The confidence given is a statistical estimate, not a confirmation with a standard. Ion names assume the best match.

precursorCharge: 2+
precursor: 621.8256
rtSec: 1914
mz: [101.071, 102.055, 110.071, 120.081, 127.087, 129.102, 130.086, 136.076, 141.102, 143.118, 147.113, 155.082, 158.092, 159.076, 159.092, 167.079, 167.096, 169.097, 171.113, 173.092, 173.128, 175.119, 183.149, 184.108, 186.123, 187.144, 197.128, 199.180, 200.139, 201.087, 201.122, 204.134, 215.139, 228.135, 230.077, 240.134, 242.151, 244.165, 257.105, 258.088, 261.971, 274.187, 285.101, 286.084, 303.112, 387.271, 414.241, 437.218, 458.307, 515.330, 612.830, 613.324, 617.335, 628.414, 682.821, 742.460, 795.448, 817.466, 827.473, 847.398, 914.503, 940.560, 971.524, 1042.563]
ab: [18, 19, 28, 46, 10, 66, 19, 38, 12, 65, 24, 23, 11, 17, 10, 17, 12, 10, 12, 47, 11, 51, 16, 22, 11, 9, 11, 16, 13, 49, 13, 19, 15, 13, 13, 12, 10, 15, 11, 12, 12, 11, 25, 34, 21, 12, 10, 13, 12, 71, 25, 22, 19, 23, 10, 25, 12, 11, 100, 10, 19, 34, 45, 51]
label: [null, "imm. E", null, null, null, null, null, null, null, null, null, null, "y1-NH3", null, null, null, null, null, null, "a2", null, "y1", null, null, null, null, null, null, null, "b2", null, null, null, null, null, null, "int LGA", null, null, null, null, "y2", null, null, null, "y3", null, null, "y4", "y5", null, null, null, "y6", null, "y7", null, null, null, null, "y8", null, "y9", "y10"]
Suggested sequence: AEAGD(cam)NLGALVR, 90%
Modifications: carbamidomethylation on D5; Elemental formula: C51H87N17O19; Calculated mass: 1241.6364 Da; Precursor error: +0.2 ppm; Matched intensity: 31%; Bonds covered: 10 of 11; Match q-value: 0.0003

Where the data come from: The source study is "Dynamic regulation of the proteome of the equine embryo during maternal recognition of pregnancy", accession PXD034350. The material is from Equus caballus. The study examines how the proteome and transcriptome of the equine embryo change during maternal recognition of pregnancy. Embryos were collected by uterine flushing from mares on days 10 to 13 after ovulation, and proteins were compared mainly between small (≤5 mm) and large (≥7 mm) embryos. Experimental condition: material: embryo (conceptus). Digestion protease: trypsin. These are HCD spectra acquired on Q Exactive HF.